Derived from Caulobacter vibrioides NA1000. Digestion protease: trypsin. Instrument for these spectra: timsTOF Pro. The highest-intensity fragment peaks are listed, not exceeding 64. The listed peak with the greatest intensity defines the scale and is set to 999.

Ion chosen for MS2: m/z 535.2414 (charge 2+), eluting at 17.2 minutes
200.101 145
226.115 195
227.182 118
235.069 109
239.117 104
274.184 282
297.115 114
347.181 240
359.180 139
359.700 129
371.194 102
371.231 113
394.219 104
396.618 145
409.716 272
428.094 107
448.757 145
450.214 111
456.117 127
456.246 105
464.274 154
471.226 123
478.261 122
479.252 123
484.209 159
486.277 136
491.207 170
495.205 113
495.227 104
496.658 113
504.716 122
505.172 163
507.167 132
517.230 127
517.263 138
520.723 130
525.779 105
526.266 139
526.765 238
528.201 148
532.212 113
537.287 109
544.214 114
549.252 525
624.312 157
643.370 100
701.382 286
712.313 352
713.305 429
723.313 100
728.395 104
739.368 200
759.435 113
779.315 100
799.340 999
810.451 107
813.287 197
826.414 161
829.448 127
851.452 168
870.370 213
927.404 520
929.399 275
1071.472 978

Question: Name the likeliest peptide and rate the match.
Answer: AAGASYC[Carbamidomethyl]DVR, probability 99%

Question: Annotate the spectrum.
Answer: 200.101 is b3+, 274.184 is y2+, 491.207 is y9-NH3++, 532.212 is y4-NH3+, 549.252 is y4+, 712.313 is y5+, 799.340 is y6+, 870.370 is y7+, 927.404 is y8+

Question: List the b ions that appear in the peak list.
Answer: b3.

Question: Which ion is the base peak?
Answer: Peak m/z 799.340 -> y6+: the last 6 residues (SYCDVR), charge 1+.